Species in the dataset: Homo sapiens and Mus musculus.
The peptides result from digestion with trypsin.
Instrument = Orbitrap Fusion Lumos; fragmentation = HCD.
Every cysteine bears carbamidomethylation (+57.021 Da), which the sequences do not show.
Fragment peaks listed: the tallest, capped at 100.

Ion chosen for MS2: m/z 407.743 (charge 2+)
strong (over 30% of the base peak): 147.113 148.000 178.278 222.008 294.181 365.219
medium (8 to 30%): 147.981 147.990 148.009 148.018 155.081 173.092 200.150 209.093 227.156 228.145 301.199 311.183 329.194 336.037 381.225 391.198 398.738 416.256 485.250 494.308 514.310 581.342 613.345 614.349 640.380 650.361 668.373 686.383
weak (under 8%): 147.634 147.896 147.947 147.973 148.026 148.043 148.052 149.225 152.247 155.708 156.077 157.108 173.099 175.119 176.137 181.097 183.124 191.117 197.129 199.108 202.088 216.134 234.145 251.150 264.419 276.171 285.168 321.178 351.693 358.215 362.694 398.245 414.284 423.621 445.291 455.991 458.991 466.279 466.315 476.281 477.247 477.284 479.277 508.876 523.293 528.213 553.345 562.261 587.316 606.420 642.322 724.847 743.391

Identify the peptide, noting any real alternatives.
[Gln->pyro-Glu]-QIRISSK (prob. 85%); alternatively another sequence or form (prob. 15%)

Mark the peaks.
| m/z | ion |
|---|---|
| 147.113 | y1 |
| 197.129 | a2 |
| 216.134 | y2-H2O |
| 234.145 | y2 |
| 321.178 | y3 |
| 381.225 | b3 |
| 398.738 | precursor-H2O^2 |
| 466.315 | a4 |
| 477.284 | b4-NH3 |
| 494.308 | b4 |
| 553.345 | a5 |
| 581.342 | b5 |
| 640.380 | a6 |
| 650.361 | b6-H2O |
| 668.373 | b6 |

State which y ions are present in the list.
y1, y2 and y3.

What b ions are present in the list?
b3, b4, b5 and b6.

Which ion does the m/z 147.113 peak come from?
m/z: 147.113 | Ion: y1 | Description: the last residue (K), charge 1+